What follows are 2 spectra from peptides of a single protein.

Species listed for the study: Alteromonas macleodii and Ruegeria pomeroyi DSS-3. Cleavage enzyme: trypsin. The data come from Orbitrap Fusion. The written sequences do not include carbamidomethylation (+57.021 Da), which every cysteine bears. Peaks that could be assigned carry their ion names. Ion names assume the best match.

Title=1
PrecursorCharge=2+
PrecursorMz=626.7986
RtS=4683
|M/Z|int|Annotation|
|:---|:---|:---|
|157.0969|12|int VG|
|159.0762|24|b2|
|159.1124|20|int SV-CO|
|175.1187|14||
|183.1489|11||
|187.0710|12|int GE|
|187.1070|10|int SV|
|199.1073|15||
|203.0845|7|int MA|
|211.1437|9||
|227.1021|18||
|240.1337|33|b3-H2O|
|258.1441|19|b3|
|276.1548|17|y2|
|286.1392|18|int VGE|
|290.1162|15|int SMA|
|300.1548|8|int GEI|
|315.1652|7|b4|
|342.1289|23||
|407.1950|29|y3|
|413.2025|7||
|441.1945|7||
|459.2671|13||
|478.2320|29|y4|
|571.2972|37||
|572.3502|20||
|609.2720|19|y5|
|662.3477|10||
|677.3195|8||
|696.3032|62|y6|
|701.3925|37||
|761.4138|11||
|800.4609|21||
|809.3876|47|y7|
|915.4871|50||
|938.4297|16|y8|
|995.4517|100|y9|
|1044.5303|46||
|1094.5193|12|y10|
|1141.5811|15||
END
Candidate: ASVGEISMAMEK, very high

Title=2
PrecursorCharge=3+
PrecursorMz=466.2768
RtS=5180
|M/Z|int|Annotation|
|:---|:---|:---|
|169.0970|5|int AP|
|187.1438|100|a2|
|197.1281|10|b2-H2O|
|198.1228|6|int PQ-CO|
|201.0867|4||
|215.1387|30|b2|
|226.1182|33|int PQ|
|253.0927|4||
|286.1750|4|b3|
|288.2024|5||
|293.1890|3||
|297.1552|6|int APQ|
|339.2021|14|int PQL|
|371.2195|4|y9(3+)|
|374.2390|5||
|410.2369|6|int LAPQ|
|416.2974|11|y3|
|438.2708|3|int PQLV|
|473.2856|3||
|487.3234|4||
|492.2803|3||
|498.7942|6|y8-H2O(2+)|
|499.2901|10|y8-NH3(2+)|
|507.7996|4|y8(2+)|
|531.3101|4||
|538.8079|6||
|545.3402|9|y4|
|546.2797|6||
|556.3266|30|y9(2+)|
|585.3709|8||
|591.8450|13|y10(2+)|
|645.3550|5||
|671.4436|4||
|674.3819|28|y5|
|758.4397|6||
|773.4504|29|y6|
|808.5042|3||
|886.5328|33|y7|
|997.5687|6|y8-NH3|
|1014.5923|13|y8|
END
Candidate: TLAPQLVEELRK, very high

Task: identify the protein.
Methylmalonyl-CoA mutase (SPO1105, Q5LUE9, Ruegeria pomeroyi).

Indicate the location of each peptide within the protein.
ASVGEISMAMEK (524-535), TLAPQLVEELRK (644-655).

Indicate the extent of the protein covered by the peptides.
The sequence coverage is 24 of 709 residues, equal to 3%.